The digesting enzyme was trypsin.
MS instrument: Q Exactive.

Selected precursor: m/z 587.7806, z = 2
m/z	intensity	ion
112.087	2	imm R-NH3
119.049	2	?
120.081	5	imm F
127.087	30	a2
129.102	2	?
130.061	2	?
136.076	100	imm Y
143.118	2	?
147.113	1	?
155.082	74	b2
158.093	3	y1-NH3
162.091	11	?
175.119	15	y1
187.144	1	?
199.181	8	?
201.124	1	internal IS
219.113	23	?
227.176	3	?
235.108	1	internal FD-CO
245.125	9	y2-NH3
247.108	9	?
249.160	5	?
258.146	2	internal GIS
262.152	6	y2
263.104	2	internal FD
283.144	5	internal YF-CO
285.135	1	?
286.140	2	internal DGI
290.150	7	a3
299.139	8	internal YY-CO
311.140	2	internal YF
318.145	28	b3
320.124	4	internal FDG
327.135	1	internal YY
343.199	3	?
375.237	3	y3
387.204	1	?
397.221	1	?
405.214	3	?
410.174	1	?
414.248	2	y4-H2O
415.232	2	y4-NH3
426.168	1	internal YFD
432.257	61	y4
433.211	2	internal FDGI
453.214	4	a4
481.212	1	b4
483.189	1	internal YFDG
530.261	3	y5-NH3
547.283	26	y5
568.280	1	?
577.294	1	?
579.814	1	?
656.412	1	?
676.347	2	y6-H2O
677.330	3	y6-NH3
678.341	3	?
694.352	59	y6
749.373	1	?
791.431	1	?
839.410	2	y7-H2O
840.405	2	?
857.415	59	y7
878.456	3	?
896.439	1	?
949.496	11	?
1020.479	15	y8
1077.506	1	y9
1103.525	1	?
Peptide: (+26.02)-AGYYFDGISR
Confidence in the match: 0.90
Mods: an acetaldehyde adduct on the N-terminus; Calculated monoisotopic mass: 1173.5455 Da; Backbone bonds with an ion: 9 of 9; Measured neutral mass: 1173.547 Da; Residues the ladder does not order: none